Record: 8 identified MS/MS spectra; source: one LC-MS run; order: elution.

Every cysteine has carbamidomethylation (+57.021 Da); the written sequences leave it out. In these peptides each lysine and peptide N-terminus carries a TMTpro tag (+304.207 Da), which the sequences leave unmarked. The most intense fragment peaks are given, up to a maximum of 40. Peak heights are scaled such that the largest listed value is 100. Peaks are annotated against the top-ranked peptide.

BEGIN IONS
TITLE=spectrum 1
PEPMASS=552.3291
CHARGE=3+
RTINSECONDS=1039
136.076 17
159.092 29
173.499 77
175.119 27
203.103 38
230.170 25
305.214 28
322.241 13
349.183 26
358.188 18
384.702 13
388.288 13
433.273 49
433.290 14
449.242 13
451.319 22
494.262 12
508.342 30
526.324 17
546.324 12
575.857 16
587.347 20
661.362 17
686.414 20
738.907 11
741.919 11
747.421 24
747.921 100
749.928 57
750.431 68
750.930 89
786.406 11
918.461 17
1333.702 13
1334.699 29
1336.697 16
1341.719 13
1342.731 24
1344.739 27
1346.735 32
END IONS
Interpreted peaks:
- 175.119: y_1 +R
- 349.183: y_3 +SS
- 661.362: y_7
- 918.461: y_9 +QE
- 433.290: b_2²⁺ +KQ
- 526.324: b_4²⁺ +EG
- 575.857: b_5²⁺ +V
- 546.324: parent-H2O³⁺
- 305.214: whole tag
Best candidate: KQEGVVGSSR (fairly high)

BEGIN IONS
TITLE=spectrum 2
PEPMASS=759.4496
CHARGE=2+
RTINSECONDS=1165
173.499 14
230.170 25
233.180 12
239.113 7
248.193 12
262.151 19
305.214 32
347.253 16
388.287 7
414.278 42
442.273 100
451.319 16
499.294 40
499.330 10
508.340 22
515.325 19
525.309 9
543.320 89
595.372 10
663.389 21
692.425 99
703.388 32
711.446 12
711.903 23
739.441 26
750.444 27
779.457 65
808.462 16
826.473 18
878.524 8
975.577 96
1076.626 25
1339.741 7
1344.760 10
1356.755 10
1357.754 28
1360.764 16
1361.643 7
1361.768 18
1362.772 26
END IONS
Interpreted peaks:
- 451.319: y_1 +K
- 508.340: y_2 +G
- 595.372: y_3 +S
- 692.425: y_4 +P
- 779.457: y_5 +S
- 878.524: y_6 +V
- 975.577: y_7 +P
- 1076.626: y_8 +T
- 442.273: b_1 +H
- 543.320: b_2 +T
- 739.441: b_4 +PV
- 826.473: b_5 +S
- 525.309: b_2-H2O
- 808.462: b_5-H2O
- 414.278: a_1
- 515.325: a_2
- 711.446: a_4
- 750.444: parent-H2O²⁺
- 305.214: whole tag
Best candidate: HTPVSPSGK (high)

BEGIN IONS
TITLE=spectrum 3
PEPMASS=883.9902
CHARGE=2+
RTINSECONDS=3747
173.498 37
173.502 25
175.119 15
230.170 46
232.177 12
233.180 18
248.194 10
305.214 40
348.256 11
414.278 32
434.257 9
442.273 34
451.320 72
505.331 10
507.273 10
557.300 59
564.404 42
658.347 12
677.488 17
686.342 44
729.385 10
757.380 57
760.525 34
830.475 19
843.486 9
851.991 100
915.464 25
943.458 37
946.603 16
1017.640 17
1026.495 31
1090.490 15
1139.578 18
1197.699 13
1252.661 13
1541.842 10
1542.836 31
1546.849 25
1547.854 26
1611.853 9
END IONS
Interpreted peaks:
- 451.320: y_1 +K
- 564.404: y_2 +L
- 677.488: y_3 +I
- 442.273: b_1 +H
- 557.300: b_2 +D
- 686.342: b_3 +E
- 757.380: b_4 +A
- 943.458: b_5 +W
- 1090.490: b_6 +M[Oxidation]
- 760.525: y_4-CH4SO
- 946.603: y_5-CH4SO
- 1017.640: y_6-CH4SO
- 1026.495: b_6-CH4SO
- 1139.578: b_7-CH4SO
- 1252.661: b_8-CH4SO
- 414.278: a_1
- 658.347: a_3
- 729.385: a_4
- 915.464: a_5
- 851.991: parent-CH4SO²⁺
- 305.214: whole tag
Best candidate: HDEAWM[Oxidation]ILK (high)

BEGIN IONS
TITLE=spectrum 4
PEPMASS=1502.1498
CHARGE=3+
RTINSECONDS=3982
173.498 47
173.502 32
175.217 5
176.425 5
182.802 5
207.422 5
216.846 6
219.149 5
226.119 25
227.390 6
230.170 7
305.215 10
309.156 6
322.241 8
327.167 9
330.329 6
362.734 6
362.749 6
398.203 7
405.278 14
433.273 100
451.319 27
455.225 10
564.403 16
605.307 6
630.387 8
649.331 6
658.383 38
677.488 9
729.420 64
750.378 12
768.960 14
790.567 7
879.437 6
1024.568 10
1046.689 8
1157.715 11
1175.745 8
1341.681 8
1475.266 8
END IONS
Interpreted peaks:
- 451.319: y_1 +K
- 564.403: y_2 +L
- 677.488: y_3 +L
- 790.567: y_4 +L
- 1046.689: y_6 +QQ
- 768.960: y_10²⁺
- 433.273: b_1 +Q
- 658.383: b_3 +PQ
- 729.420: b_4 +A
- 1024.568: b_7 +PPT
- 1157.715: y_7-NH3
- 405.278: a_1
- 630.387: a_3
- 226.119: internal-PQ
- 309.156: internal-TPQ-H2O
- 327.167: internal-TPQ
- 398.203: internal-QTPA
- 455.225: internal-TPQQ
- 649.331: internal-PPTPQQ
- 305.215: whole tag
Best candidate: QPQAPPTPQQTPAPQTQGLPTQAQATPQHQQQLLLK (fairly high)

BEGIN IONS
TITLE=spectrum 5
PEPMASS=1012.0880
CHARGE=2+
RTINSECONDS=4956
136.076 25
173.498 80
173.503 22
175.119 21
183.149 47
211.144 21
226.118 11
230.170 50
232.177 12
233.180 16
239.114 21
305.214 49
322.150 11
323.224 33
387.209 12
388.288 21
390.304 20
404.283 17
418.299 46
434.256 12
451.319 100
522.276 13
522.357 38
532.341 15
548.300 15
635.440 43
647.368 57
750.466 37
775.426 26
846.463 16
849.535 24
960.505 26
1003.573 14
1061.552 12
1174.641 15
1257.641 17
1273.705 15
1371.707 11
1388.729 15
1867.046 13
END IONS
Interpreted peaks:
- 451.319: y_1 +K
- 522.357: y_2 +A
- 635.440: y_3 +L
- 750.466: y_4 +D
- 849.535: y_5 +V
- 418.299: b_1 +L
- 532.341: b_2 +N
- 647.368: b_3 +D
- 775.426: b_4 +Q
- 846.463: b_5 +A
- 960.505: b_6 +N
- 1061.552: b_7 +T
- 1174.641: b_8 +L
- 1273.705: b_9 +V
- 1388.729: b_10 +D
- 1371.707: b_10-NH3
- 390.304: a_1
- 1003.573: parent-NH3²⁺
- 305.214: whole tag
Best candidate: LNDQANTLVDLAK (high)

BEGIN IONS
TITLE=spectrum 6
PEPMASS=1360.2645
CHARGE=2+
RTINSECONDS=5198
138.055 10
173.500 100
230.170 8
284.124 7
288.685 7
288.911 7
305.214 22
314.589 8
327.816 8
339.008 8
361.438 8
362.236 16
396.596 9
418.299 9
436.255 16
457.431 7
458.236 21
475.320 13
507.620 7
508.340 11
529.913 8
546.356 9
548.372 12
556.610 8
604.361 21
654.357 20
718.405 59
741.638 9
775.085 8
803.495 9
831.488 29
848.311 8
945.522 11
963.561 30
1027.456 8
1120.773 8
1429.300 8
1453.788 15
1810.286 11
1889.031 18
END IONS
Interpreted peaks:
- 458.236: y_4
- 654.357: y_6 +PV
- 963.561: y_9 +PVL
- 1453.788: y_13
- 1889.031: y_17
- 362.236: b_1 +G
- 475.320: b_2 +L
- 604.361: b_3 +E
- 718.405: b_4 +N
- 831.488: b_5 +L
- 803.495: a_5
- 284.124: internal-PGE
- 436.255: internal-PPLQ
- 305.214: whole tag
Best candidate: GLENLPPLQPQQHPVLPVPGER (fairly high)

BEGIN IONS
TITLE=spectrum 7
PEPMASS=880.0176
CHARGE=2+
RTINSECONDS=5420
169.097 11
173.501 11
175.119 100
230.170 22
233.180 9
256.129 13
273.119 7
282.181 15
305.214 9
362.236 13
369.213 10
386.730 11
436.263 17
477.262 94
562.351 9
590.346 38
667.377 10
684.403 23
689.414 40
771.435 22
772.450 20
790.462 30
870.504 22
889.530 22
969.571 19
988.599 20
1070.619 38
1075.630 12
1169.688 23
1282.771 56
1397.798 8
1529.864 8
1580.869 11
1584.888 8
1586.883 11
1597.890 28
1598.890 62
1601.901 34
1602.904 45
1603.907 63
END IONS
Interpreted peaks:
- 175.119: y_1 +R
- 684.403: y_6
- 771.435: y_7 +S
- 870.504: y_8 +V
- 969.571: y_9 +V
- 1070.619: y_10 +T
- 1169.688: y_11 +V
- 1282.771: y_12 +I
- 1397.798: y_13 +D
- 362.236: b_1 +G
- 477.262: b_2 +D
- 590.346: b_3 +I
- 689.414: b_4 +V
- 790.462: b_5 +T
- 889.530: b_6 +V
- 988.599: b_7 +V
- 1075.630: b_8 +S
- 273.119: y_2-NH3
- 667.377: y_6-NH3
- 772.450: b_5-H2O
- 562.351: a_3
- 169.097: internal-PA
- 256.129: internal-SPA
- 282.181: internal-PAL
- 369.213: internal-SPAL
- 305.214: whole tag
Best candidate: GDIVTVVSPALLDR (high)

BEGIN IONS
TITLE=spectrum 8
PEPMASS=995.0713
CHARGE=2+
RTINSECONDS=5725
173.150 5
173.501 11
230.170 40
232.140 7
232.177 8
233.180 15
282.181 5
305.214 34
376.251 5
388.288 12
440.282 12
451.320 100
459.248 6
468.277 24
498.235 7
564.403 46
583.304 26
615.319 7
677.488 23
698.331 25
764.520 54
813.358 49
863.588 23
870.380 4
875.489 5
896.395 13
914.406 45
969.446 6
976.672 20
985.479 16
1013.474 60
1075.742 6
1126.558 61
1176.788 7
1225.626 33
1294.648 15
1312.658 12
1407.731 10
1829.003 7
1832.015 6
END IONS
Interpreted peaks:
- 451.320: y_1 +K
- 564.403: y_2 +L
- 677.488: y_3 +L
- 764.520: y_4 +S
- 863.588: y_5 +V
- 976.672: y_6 +L
- 1075.742: y_7 +V
- 1176.788: y_8 +T
- 468.277: b_1 +Y
- 583.304: b_2 +D
- 698.331: b_3 +D
- 813.358: b_4 +D
- 914.406: b_5 +T
- 1013.474: b_6 +V
- 1126.558: b_7 +L
- 1225.626: b_8 +V
- 1312.658: b_9 +S
- 896.395: b_5-H2O
- 1294.648: b_9-H2O
- 1407.731: b_10-H2O
- 440.282: a_1
- 985.479: a_6
- 305.214: whole tag
Best candidate: YDDDTVLVSLLK (high)

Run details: Sample from Rattus norvegicus. Sample details: material: whole brain. Protein digestion was performed with trypsin. These are HCD spectra acquired on Orbitrap Fusion.